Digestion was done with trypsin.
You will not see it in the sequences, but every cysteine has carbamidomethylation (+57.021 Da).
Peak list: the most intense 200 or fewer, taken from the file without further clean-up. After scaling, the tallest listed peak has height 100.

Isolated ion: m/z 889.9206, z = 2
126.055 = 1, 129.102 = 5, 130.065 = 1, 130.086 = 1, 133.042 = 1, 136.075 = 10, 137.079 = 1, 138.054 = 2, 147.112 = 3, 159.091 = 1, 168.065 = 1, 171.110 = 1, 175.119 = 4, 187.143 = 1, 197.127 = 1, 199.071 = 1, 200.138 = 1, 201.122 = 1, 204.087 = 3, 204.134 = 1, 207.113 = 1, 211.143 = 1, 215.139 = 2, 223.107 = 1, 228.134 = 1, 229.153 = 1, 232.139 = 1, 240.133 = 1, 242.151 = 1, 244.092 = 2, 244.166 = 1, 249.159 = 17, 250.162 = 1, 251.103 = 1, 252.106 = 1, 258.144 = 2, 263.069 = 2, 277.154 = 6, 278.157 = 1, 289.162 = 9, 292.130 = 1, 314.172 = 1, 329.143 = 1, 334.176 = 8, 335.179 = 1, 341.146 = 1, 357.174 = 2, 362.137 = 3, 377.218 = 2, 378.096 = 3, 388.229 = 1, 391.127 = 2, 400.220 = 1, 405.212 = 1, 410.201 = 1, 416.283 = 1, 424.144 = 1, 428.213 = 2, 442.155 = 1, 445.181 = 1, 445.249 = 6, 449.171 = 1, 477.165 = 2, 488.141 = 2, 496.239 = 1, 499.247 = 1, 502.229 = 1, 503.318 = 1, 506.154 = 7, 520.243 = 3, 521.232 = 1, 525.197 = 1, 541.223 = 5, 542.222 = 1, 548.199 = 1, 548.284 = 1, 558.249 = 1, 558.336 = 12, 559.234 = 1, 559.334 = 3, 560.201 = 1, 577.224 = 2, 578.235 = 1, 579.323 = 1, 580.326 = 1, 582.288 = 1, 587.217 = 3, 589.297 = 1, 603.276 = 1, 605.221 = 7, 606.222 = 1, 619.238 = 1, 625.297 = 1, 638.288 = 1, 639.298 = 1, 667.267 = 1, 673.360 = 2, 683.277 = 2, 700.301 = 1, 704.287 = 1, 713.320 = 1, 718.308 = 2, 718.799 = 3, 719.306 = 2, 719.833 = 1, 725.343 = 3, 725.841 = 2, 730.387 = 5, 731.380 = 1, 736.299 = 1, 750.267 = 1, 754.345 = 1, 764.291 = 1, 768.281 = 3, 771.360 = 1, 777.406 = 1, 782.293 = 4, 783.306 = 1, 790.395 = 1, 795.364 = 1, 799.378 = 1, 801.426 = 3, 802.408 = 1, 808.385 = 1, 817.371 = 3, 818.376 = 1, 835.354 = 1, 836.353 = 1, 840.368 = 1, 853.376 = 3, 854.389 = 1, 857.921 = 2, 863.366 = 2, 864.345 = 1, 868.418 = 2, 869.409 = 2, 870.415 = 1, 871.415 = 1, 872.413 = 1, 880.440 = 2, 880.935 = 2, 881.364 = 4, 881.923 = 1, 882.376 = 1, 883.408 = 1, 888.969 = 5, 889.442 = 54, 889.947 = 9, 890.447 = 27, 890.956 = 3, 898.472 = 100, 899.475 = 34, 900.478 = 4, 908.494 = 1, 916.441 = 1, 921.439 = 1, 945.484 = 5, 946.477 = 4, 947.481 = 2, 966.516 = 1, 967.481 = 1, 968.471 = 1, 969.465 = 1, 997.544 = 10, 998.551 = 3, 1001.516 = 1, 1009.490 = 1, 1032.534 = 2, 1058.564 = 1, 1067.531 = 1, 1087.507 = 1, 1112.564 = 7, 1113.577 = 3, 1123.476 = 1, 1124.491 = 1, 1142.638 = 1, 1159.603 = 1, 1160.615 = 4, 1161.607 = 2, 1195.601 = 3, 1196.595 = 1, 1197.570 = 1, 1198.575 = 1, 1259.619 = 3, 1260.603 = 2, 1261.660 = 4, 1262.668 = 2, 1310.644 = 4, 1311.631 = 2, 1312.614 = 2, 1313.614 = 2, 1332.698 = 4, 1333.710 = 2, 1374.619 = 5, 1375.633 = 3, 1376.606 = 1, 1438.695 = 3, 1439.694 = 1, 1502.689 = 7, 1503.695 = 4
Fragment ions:
* 175.119 = y1
* 232.139 = y2
* 289.162 = y3
* 388.229 = y4
* 445.249 = y5
* 558.336 = y6
* 673.360 = y7
* 730.387 = y8
* 801.426 = y9
* 898.472 = y10
* 997.544 = y11
* 1112.564 = y12
* 1259.619 = y13
* 1374.619 = y14
* 1502.689 = y16
* 808.385 = y17^2+
* 277.154 = b2
* 334.176 = b3
* 405.212 = b4
* 520.243 = b5
* 667.267 = b6
* 782.293 = b7
* 881.364 = b8
* 548.284 = y12-NH3^2+
* 1195.601 = y13-CH4SO
* 1438.695 = y16-CH4SO
* 799.378 = y17-H2O^2+
* 502.229 = b5-H2O
* 603.276 = b6-CH4SO
* 718.308 = b7-CH4SO
* 764.291 = b7-H2O
* 817.371 = b8-CH4SO
* 863.366 = b8-H2O
* 249.159 = a2
* 377.218 = a4
* 853.376 = a8
* 857.921 = parent-CH4SO^2+
* 197.127 = int VP
* 242.151 = int IGA
* 244.092 = int GAD
* 263.069 = int DM[+15.9949]
* 341.146 = int PAGD
* 357.174 = int IGAD
* 362.137 = int M[+15.9949]DV
* 378.096 = int DM[+15.9949]D
* 391.127 = int GADM[+15.9949]
* 477.165 = int DM[+15.9949]DV
* 136.075 = immonium Y
* 137.079 = immonium Y isotope
* 250.162 = a2 isotope
* 278.157 = b2 isotope
* 335.179 = b3 isotope
* 818.376 = b8-CH4SO isotope
* 899.475 = y10 isotope
* 900.478 = y10 2nd isotope
* 998.551 = y11 isotope
* 1196.595 = y13-CH4SO isotope
* 1375.633 = y14 isotope
* 1439.694 = y16-CH4SO isotope
* 1503.695 = y16 isotope
Proposed peptide: YIGADM[+15.9949]DVPAGDIGVGGR
Confidence: firm
Modified residues: oxidation on M6; Elemental formula: C75H119N21O27S; Calculated monoisotopic mass: 1777.8305 Da; Precursor mass error: -2.2 ppm; Matched intensity: 54%